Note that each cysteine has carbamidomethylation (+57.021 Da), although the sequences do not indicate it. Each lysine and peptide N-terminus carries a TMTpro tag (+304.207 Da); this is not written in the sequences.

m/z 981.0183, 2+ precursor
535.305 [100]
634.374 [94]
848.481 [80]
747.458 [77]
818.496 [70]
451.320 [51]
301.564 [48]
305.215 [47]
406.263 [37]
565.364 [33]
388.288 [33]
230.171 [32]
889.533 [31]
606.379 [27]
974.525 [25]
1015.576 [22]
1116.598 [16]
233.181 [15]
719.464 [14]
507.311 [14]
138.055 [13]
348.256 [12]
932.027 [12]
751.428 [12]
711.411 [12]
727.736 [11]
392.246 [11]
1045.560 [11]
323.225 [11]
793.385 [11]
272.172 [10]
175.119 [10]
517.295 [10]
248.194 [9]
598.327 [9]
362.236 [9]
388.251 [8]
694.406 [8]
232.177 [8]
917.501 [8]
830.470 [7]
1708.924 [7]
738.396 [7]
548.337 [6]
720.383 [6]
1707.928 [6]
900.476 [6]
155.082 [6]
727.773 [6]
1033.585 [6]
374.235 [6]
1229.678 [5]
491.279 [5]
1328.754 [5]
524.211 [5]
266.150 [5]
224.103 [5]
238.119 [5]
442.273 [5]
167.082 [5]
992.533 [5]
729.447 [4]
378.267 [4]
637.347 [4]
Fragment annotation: y1 +K 451.320 | y2 +N 565.364 | y3 +E 694.406 | y4 +G 751.428 | y5 +P 848.481 | b1 +T 406.263 | b2 +E 535.305 | b3 +V 634.374 | b4 +L 747.458 | b5 +A 818.496 | b6 +A 889.533 | y2-NH3 548.337 | y5-H2O 830.470 | y6-H3PO4 917.501 | y7-H3PO4 974.525 | y8-H3PO4 1045.560 | y9-H3PO4 1116.598 | y10-H3PO4 1229.678 | y11-H3PO4 1328.754 | b2-H2O 517.295 | b4-H2O 729.447 | b8-H3PO4 1015.576 | a1 378.267 | a2 507.311 | a3 606.379 | a4 719.464 | p-H3PO4++ 932.027 | internal-PG 155.082 | tag ion 305.215
Best hit: TEVLAAGS[Phospho]PGENK
ID confidence: 99%
Mods: phosphorylation on S8
Molecular formula: C69[13C]14H140N17[15N]4O30P
Precursor error: +2.9 ppm
Explained intensity: 70%
Cleavages seen: 11 of 12
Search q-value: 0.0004
Protein's organism: Mus musculus
Precursor neutral mass: 1960.022 Da
Stretches of unproven order: G7-S8

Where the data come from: The sample derives from Mus musculus. Experimental condition: material: brain. Digest: trypsin. Peptides were fragmented with HCD and the spectra were recorded on Q Exactive HF.